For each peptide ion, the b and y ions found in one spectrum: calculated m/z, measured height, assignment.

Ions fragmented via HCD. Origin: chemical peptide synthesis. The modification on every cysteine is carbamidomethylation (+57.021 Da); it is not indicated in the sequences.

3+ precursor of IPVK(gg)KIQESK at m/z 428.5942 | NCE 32
147.113|10 <y1>
211.144|2 <b2>
234.145|33 <y2>
340.726|2 <b5++>
363.187|6 <y3>
487.785|26 <y7++>
491.246|12 <y4>
537.319|29 <y8++>
585.846|100 <y9++>
604.330|14 <y5>
680.445|6 <b5>
732.425|24 <y6>
974.563|23 <y7>
1073.631|7 <y8>

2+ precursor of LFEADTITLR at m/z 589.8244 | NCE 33
175.119|25 <y1>
261.160|27 <b2>
389.251|9 <y3>
390.202|5 <b3>
533.282|6 <y9++>
603.382|26 <y5>
718.409|26 <y6>
789.446|56 <y7>
918.489|100 <y8>
1065.557|19 <y9>

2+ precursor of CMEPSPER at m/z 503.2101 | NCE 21
175.119|2 <y1>
292.078|36 <b2>
293.153|5 <y5++>
357.674|1 <y6++>
401.214|6 <y3>
421.121|53 <b3>
488.246|3 <y4>
585.299|100 <y5>
605.206|1 <b5>
714.342|46 <y6>
845.382|3 <y7>

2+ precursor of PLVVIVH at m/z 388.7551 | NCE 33
156.077|100 <y1>
211.144|31 <b2>
255.145|42 <y2>
310.213|15 <b3>
368.229|12 <y3>
409.281|9 <b4>
467.298|9 <y4>
566.366|9 <y5>
679.450|6 <y6>

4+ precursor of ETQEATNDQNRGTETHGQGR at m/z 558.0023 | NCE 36
175.119|7 <y1>
231.098|7 <b2>
232.140|6 <y2>
277.643|47 <y5++>
328.167|35 <y6++>
359.156|4 <b3>
360.199|9 <y3>
392.688|3 <y7++>
404.866|3 <y11+++>
417.220|100 <y4>
443.212|2 <y8++>
447.552|22 <y12+++>
471.723|6 <y9++>
485.894|14 <y13+++>
523.909|35 <y14+++>
549.774|7 <y10++>
554.279|37 <y5>
557.591|59 <y15+++>
581.270|35 <y16+++>
606.795|20 <y11++>
624.284|4 <y17+++>
644.282|1 <b11++>
655.327|27 <y6>
670.824|44 <y12++>
728.338|53 <y13++>
784.370|8 <y7>
785.359|71 <y14++>
835.883|35 <y15++>
871.402|21 <y16++>
885.417|3 <y8>
935.923|5 <y17++>
942.439|5 <y9>

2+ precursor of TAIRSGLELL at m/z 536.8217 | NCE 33
132.102|26 <y1>
173.092|5 <b2>
245.186|18 <y2>
414.732|2 <b8++>
442.277|3 <b4>
586.331|4 <b6>
699.415|16 <b7>
787.467|3 <y7>
828.457|100 <b8>
900.551|8 <y8>
941.541|18 <b9>
971.588|2 <y9>

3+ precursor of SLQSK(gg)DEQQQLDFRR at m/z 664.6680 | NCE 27
175.119|3 <y1>
201.123|18 <b2>
239.648|6 <y3++>
297.161|1 <y4++>
329.182|6 <b3>
416.214|2 <b4>
478.288|5 <y3>
481.762|1 <y7++>
545.791|5 <y8++>
610.313|15 <y9++>
658.352|1 <b5>
667.826|27 <y10++>
788.895|20 <y11++>
831.392|3 <b13++>
832.411|100 <y12++>
896.440|67 <y13++>

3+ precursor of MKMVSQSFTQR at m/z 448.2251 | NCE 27
175.119|19 <y1>
202.616|2 <y3++>
260.143|9 <b2>
276.150|9 <y4++>
303.178|22 <y2>
353.175|2 <b6++>
391.183|11 <b3>
396.691|2 <b7++>
404.225|100 <y3>
427.212|3 <y7++>
490.252|12 <b4>
551.294|69 <y4>
577.284|9 <b5>
606.314|18 <y10++>
638.326|93 <y5>
705.342|6 <b6>
766.384|5 <y6>
792.374|8 <b7>
853.416|7 <y7>
952.485|4 <y8>
1083.525|2 <y9>

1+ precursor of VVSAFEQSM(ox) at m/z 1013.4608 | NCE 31
166.053|46 <y1>
199.144|42 <b2>
253.085|100 <y2>
286.176|26 <b3>
357.213|30 <b4>
381.144|48 <y3>
504.282|24 <b5>
510.186|12 <y4>
633.324|18 <b6>
657.255|24 <y5>
761.383|17 <b7>
848.415|13 <b8>

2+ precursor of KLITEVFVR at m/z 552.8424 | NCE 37
175.119|18 <y1>
242.186|11 <b2>
274.187|3 <y2>
355.270|7 <b3>
421.256|6 <y3>
520.324|23 <y4>
649.367|17 <y5>
750.414|73 <y6>
863.499|100 <y7>
976.583|50 <y8>

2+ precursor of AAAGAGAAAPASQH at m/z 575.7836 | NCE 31
143.081|24 <b2>
156.077|15 <y1>
214.119|9 <b3>
271.140|45 <b4>
284.135|6 <y2>
342.177|21 <b5>
371.167|12 <y3>
399.199|25 <b6>
470.236|16 <b7>
539.257|100 <y5>
540.265|21 <y13++>
541.273|12 <b8>
610.294|40 <y6>
681.331|37 <y7>
752.369|16 <y8>
809.390|55 <y9>
880.427|14 <y10>
937.449|14 <y11>
1008.486|6 <y12>

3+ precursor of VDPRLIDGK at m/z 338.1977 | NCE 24
147.113|2 <y1>
204.134|21 <y2>
215.103|9 <b2>
319.161|2 <y3>
399.745|100 <y7++>
457.259|6 <y8++>

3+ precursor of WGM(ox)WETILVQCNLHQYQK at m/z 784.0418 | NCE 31
147.113|52 <y1>
244.108|22 <b2>
275.171|13 <y2>
391.143|99 <b3>
438.235|46 <y3>
566.293|26 <y4>
659.322|63 <y10++>
703.352|90 <y5>
715.864|52 <y11++>
822.930|53 <y13++>
887.451|26 <y14++>
930.479|19 <y7>
980.491|52 <y15++>
1090.510|100 <y8>
1218.568|68 <y9>
1317.637|70 <y10>
1430.721|24 <y11>

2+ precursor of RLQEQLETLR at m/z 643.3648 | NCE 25
175.119|100 <y1>
270.192|8 <b2>
288.203|4 <y2>
389.251|89 <y3>
499.767|12 <b8++>
527.294|54 <b4>
655.352|16 <b5>
759.436|34 <y6>
768.436|16 <b6>
897.479|85 <b7>
998.527|21 <b8>
1016.537|8 <y8>
1111.611|48 <b9>
1129.621|25 <y9>